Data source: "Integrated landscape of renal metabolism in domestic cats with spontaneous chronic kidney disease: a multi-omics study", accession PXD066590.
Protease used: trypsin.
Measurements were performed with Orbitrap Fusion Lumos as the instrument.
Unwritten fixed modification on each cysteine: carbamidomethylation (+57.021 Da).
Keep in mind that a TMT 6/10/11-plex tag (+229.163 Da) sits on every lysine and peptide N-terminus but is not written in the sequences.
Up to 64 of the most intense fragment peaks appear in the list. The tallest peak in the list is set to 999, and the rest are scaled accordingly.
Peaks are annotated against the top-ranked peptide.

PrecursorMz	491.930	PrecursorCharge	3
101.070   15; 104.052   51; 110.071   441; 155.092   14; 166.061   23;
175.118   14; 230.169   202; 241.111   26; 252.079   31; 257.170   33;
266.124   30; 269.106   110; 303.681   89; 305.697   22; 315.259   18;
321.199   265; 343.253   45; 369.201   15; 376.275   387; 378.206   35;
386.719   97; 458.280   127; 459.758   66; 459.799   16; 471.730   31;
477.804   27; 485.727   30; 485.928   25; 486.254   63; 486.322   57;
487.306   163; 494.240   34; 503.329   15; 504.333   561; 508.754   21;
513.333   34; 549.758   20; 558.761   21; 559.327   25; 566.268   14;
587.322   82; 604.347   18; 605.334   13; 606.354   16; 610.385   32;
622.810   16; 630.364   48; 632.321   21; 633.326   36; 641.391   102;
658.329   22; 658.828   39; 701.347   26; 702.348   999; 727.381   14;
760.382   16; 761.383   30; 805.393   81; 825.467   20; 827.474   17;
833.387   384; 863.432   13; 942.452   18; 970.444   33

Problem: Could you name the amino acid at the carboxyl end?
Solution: K, that is, lysine.

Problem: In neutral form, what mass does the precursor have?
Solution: 1472.768 Da, from (m/z − 1.00728) × 3.

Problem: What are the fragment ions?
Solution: 376.275: y1; 504.333: y2; 641.391: y3; 321.199: y3++; 386.719: y4++; 508.754: y6++; 566.268: y7++; 343.253: b1; 458.280: b2; 587.322: b3; 702.348: b4; 833.387: b5; 970.444: b6; 485.727: b6++; 549.758: b7++; 486.322: y2-H2O; 487.306: y2-NH3; 378.206: y4-NH3++; 315.259: a1; 559.327: a3; 805.393: a5; 942.452: a6; 485.928: prec-H2O+++; 486.254: prec-NH3+++; 241.111: internal MH-CO; 266.124: internal HQ; 269.106: internal MH; 101.070: imm. Q; 104.052: imm. M; 110.071: imm. H; 230.169: tag ion

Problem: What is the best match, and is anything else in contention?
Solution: LDEDMHQK
Certainty: 99%

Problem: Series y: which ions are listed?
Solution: y1, y2, y3, y4, y6 and y7.

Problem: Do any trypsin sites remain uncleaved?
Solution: Zero.

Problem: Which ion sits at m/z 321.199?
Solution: The m/z 321.199 peak is y3++, meaning the last 3 residues (HQK), charge 2+.

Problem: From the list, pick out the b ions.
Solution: b1, b2, b3, b4, b5, b6 and b7.